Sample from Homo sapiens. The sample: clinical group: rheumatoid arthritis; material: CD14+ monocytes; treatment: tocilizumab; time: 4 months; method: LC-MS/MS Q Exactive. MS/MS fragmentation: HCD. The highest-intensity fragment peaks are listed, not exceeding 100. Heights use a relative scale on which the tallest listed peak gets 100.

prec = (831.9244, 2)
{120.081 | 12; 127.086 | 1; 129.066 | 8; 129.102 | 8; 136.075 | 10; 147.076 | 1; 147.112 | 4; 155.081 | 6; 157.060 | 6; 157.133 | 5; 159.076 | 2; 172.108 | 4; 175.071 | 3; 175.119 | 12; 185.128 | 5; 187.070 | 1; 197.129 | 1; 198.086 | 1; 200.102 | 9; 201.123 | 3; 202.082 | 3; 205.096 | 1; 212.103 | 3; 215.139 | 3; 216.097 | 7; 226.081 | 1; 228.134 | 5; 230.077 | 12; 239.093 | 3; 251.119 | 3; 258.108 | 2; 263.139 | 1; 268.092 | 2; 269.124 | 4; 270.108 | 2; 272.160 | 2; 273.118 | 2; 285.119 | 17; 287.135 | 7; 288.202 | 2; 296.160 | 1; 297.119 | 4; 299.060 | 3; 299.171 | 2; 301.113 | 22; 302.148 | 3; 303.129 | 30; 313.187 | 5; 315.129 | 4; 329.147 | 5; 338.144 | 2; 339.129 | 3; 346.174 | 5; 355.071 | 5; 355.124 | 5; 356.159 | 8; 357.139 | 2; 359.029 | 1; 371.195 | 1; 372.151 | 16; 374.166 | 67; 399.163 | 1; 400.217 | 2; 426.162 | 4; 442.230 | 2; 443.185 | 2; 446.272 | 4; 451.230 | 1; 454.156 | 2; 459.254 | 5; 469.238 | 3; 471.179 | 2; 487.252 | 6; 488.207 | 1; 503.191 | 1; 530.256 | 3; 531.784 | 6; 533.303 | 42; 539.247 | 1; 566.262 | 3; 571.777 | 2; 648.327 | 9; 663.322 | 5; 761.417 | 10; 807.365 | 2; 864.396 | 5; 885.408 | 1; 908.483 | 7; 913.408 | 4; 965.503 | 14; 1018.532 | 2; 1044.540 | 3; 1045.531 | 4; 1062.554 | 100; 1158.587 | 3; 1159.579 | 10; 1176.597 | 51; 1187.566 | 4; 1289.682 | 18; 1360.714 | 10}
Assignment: SSQAINPGFLDSGTIR (prob. 0.99)
Calculated mass: 1661.8373 Da
Bond coverage: 13 of 15
Protein: Tyrosine-protein kinase Fgr (FGR, P09769)
Peak labels: 120.081 F immonium | 127.086 int. PG-CO | 147.076 a2+ | 155.081 int. PG | 157.060 b2-H2O+ | 157.133 int. AI-CO | 159.076 int. GT | 172.108 int. QA-CO | 175.071 b2+ | 175.119 y1+ | 185.128 int. AI | 197.129 int. TI-H2O | 198.086 int. SQ-H2O | 200.102 int. QA | 205.096 int. GF | 212.103 int. NP | 215.139 int. TI | 216.097 int. SQ | 228.134 int. IN | 269.124 int. NPG | 272.160 int. GTI | 285.119 b3-H2O+ | 287.135 int. SQA | 288.202 y2+ | 299.171 int. AIN | 302.148 int. PGF | 303.129 b3+ | 313.187 int. QAI | 346.174 a4+ | 356.159 b4-H2O+ | 357.139 b4-NH3+ | 374.166 b4+ | 400.217 int. SQAI | 446.272 y4+ | 459.254 a5+ | 469.238 b5-H2O+ | 487.252 b5+ | 530.256 int. PGFLD | 531.784 y10++ | 533.303 y5+ | 648.327 y6+ | 761.417 y7+ | 885.408 b9-NH3+ | 908.483 y8+ | 965.503 y9+ | 1044.540 y10-H2O+ | 1045.531 y10-NH3+ | 1062.554 y10+ | 1158.587 y11-H2O+ | 1159.579 y11-NH3+ | 1176.597 y11+ | 1289.682 y12+ | 1360.714 y13+